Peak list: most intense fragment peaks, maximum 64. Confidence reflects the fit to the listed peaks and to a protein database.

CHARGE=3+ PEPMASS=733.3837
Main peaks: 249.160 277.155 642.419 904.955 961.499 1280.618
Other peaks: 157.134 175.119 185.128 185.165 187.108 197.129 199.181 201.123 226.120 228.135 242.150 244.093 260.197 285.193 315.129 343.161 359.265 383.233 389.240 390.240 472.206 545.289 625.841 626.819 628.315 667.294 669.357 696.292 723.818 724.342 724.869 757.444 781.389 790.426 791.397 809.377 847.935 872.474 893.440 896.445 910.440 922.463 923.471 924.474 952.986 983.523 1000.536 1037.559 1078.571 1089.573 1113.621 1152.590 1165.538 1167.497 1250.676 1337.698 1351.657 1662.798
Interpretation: YIINDIESHLQDDPSVVIK [99%]
PTMs: none
Precursor error: +1.2 ppm
Cleavages seen: 13 of 18
Protein's organism: Psylliodes chrysocephalus
Neutral mass: 2197.129 Da
What each peak is:
ion	m/z
SV internal	187.11
IN internal	228.14
LQ internal	242.15
QD internal	244.09
a2	249.16
y2	260.20
b2	277.16
IND internal	343.16
y3	359.27
b3	390.24
NDIE internal	472.21
y11++	625.84
y6	642.42
y12++	669.36
y13-H2O++	724.87
y7	757.44
y14++	790.43
y15++	847.94
y8	872.47
y16-NH3++	896.45
y16++	904.96
y17-NH3++	952.99
y17++	961.50
y9	1000.54
y10	1113.62
y11	1250.68
y12	1337.70

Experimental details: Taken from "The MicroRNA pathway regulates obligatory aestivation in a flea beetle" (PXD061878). The sample originates from Psylliodes chrysocephalus. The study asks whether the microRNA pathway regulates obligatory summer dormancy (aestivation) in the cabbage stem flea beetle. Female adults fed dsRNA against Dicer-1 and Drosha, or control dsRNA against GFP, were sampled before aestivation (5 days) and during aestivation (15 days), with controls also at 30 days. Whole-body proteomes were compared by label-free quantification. Sample details: material: whole body, adult females (pool of 4). Digestion protease: trypsin. Precursors were fragmented using HCD; instrument: Q Exactive.